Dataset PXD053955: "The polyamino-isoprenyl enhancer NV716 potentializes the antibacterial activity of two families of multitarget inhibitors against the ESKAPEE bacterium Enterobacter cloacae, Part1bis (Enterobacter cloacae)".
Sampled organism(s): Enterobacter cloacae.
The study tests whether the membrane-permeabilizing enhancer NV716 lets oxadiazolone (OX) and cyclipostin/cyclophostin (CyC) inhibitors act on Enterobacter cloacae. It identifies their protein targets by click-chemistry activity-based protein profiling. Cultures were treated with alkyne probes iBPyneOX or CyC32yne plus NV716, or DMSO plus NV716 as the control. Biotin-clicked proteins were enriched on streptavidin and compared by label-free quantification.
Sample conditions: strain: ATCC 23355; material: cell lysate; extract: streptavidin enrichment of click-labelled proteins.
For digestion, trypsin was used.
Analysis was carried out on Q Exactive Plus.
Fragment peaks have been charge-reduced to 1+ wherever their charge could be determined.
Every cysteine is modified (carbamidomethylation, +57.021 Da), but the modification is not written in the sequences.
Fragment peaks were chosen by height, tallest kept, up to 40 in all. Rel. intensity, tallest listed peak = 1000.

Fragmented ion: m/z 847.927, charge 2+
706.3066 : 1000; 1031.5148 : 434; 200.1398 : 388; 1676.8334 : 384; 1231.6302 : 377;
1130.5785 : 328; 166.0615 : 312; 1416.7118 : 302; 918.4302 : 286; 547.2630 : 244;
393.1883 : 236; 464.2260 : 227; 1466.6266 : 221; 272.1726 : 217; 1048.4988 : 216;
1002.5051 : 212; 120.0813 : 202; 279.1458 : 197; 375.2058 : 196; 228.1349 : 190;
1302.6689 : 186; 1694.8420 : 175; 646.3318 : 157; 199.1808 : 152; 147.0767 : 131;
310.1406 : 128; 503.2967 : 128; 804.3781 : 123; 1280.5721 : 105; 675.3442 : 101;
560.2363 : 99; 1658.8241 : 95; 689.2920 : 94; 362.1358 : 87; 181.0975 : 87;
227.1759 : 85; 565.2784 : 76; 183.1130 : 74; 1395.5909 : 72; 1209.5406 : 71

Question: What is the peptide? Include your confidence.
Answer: (+27.99)-HLNATVINEGDINTR
Chance of being right: 90%

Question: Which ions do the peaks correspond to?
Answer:
y9 1031.51
int. LN-CO 200.14
y11 1231.63
y10 1130.58
b1 166.06
y13 1416.71
y8 918.43
b5-H2O 547.26
b3 393.19
b4 464.23
b9-H2O 1002.51
b2 279.15
int. LN 228.13
y12 1302.67
precursor 1694.84
b6-H2O 646.33
y4 503.30
y6 675.34
b5 565.28

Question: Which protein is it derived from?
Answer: Phosphate acetyltransferase (TUM16652_16540, A0ABD0BNG4), residues 237 to 251; the same sequence is also encoded elsewhere (other genes: 2).

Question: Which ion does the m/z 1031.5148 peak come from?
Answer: m/z 1031.5148 corresponds to y9, i.e. the last 9 residues (INEGDINTR), charge 1+.

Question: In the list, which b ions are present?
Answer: b1, b2, b3, b4 and b5.

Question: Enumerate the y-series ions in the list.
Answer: y4, y6, y8, y9, y10, y11, y12 and y13.